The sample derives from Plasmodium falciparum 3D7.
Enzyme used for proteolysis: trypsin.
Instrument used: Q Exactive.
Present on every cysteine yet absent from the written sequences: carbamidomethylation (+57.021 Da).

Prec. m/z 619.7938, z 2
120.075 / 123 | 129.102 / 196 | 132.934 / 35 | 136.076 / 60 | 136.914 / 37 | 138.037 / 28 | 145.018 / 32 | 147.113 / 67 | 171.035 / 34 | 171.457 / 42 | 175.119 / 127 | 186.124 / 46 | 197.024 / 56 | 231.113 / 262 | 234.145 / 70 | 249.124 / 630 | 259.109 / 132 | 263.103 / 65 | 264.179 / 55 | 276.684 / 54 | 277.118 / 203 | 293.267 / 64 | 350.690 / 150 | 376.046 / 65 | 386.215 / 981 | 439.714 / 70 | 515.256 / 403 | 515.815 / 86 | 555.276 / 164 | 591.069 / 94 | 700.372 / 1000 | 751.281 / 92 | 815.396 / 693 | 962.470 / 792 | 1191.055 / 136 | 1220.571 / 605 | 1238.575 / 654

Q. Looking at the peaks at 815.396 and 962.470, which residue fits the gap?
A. The residue matching the gap of 147.074 is phenylalanine (F), residue mass 147.068.

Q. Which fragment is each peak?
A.
175.119,y1+
186.124,int(GK)
249.124,a2+
259.109,b2-H2O+
263.103,int(FN[Deamidated])
277.118,b2+
350.690,y6++
386.215,y3+
515.256,y4+
555.276,y9++
700.372,y6+
815.396,y7+
962.470,y8+
1238.575,precursor+

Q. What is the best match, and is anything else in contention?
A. {"EFFN[Deamidated]GKEPNR": 0.99}

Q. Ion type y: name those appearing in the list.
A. y1, y3, y4, y6, y7, y8 and y9.

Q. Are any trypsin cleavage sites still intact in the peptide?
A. 1 missed, following K6.

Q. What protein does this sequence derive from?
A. Endoplasmic reticulum chaperone BIP (BIP, P12794), residues 1 to 10; number of other genes with the same peptide: 2.